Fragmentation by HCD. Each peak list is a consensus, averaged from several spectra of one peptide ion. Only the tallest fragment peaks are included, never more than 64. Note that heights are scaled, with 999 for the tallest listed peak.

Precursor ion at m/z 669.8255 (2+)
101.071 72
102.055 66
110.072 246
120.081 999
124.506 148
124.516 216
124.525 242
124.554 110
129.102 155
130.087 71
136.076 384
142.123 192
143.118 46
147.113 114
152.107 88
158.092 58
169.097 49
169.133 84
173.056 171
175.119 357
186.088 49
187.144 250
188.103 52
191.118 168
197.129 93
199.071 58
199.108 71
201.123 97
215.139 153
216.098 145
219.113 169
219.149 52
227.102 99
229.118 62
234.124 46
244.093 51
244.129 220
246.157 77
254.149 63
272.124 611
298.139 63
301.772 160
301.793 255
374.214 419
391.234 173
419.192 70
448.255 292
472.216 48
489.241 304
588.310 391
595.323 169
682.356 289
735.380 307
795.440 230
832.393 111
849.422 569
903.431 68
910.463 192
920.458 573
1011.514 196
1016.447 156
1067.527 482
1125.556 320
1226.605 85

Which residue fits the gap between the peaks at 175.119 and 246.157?
Peak-to-peak difference 71.038; matches alanine (A), residue mass 71.037.

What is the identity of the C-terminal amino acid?
R = arginine.

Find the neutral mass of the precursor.
Neutral mass = 2 × (m/z − 1.00728) = 1337.636 Da.

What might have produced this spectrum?
DGVFANFVDQAR - 99%

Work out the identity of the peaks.
101.07 is imm Q, 120.08 is imm F, 158.09 is y1-NH3, 173.06 is b2, 175.12 is y1, 186.09 is internal-AN, 191.12 is internal-FA-CO, 216.10 is internal-DQ-CO, 219.11 is internal-FA, 244.09 is internal-DQ, 244.13 is a3, 246.16 is y2, 272.12 is b3, 374.21 is y3, 419.19 is b4, 472.22 is b5-H2O, 489.24 is y4, 588.31 is y5, 735.38 is y6, 832.39 is b8-H2O, 849.42 is y7, 903.43 is y8-NH3, 920.46 is y8, 1067.53 is y9

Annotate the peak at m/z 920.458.
The ion y8 gives the peak at m/z 920.458; it corresponds to the last 8 residues (ANFVDQAR), charge 1+.